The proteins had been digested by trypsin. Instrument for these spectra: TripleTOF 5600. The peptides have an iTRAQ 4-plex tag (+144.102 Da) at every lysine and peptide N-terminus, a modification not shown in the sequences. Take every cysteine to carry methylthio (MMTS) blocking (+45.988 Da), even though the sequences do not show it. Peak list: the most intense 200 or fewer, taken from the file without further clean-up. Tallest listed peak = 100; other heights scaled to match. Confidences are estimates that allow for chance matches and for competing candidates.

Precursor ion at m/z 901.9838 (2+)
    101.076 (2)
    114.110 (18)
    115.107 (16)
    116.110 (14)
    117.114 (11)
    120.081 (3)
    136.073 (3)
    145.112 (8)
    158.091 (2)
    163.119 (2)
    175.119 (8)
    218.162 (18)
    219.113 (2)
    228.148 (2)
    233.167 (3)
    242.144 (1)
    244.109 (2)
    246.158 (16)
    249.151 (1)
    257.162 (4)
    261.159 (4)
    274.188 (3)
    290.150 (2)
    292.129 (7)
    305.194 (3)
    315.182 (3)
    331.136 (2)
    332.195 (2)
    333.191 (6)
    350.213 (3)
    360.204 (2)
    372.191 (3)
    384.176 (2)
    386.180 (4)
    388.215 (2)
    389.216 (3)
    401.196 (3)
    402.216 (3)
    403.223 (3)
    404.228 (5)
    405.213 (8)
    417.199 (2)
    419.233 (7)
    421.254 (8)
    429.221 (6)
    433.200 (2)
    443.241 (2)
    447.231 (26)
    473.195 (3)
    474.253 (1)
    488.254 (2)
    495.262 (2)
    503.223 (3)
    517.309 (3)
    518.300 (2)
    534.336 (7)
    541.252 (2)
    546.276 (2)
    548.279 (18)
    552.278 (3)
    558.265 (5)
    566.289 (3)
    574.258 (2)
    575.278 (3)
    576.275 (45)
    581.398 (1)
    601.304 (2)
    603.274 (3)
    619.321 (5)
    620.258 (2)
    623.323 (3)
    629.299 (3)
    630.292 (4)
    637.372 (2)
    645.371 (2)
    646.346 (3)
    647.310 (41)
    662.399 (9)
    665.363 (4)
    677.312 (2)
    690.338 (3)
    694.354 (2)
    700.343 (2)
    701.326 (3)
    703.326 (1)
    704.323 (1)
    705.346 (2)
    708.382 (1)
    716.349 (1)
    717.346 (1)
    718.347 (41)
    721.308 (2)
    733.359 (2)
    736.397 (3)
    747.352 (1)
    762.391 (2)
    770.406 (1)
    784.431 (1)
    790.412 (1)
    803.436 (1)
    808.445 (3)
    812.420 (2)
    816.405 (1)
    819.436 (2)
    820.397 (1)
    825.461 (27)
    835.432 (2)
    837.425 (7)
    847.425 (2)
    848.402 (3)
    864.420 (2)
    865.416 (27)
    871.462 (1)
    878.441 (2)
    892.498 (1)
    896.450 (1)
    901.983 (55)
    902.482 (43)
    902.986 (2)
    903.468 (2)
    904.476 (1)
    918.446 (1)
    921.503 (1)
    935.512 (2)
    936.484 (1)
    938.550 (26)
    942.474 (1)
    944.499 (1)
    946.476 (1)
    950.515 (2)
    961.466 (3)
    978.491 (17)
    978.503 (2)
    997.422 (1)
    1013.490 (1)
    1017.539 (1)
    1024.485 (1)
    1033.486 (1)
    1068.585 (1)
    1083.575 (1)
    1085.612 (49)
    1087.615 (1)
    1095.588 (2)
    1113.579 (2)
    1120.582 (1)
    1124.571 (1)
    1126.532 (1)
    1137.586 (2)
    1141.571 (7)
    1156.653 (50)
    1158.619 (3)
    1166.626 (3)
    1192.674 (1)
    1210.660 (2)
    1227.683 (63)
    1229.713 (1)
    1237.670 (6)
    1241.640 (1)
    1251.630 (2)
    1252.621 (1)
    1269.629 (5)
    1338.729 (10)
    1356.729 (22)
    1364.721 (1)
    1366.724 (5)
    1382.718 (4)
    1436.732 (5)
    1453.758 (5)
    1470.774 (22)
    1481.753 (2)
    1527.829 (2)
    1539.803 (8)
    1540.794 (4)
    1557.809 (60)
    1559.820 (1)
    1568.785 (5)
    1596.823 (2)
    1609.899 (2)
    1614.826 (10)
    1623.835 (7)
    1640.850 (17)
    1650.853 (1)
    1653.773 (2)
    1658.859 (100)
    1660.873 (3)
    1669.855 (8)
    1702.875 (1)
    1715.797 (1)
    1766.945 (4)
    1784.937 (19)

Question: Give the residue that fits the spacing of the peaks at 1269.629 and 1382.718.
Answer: The spacing of 113.089 matches leucine or isoleucine (L/I), whose residue mass is 113.084.

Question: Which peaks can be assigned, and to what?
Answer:
114.11	tag reporter
115.11	tag reporter
116.11	tag reporter
117.11	tag reporter
120.08	imm(F)
136.07	imm(Y)
158.09	y1-NH3
175.12	y1
218.16	a1
219.11	internal-AF
233.17	internal-FL-CO
246.16	b1
257.16	y2-NH3
261.16	internal-FL
274.19	y2
290.15	internal-AAF
292.13	internal-YQ
305.19	a2
315.18	b2-H2O
332.20	internal-AFL
333.19	b2
389.22	internal-QLF
404.23	y3-NH3
405.21	internal-LYQ
419.23	a3
421.25	y3
429.22	b3-H2O
447.23	b3
495.26	internal-AFLY
517.31	y4-NH3
518.30	internal-LYQL
534.34	y4
548.28	a4
552.28	internal-FLYQ
558.27	b4-H2O
576.28	b4
619.32	a5
629.30	b5-H2O
630.29	b5-NH3
645.37	y5-NH3
647.31	b5
662.40	y5
700.34	b6-H2O
701.33	b6-NH3
718.35	b6
770.41	y13-H2O(2+)
808.45	y6-NH3
825.46	y6
837.43	a7
848.40	b7-NH3
865.42	b7
901.98	precursor(2+)
902.48	precursor(2+) isotope
902.99	precursor(2+) 2nd isotope
938.55	y7
961.47	b8-NH3
978.49	b8
1068.59	y8-NH3
1085.61	y8
1141.57	b9
1156.65	y9
1210.66	y10-NH3
1227.68	y10
1251.63	b10-H2O
1269.63	b10
1338.73	y11-H2O
1356.73	y11
1382.72	b11
1453.76	y12-NH3
1470.77	y12
1539.80	y13-H2O
1540.79	y13-H2O isotope
1557.81	y13

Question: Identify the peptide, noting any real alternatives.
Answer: TSNEAAFLYQLFVR - confident

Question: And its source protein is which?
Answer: CbbBc protein (DN052_04180, A0A2W1KSQ0), residues 156 to 169 (other genes whose proteins hold it: 1).

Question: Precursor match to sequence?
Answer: Calculation gives m/z 901.9815, hence an error of +2.5 ppm.

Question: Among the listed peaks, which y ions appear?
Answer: y1, y2, y3, y4, y5, y6, y7, y8, y9, y10, y11, y12 and y13.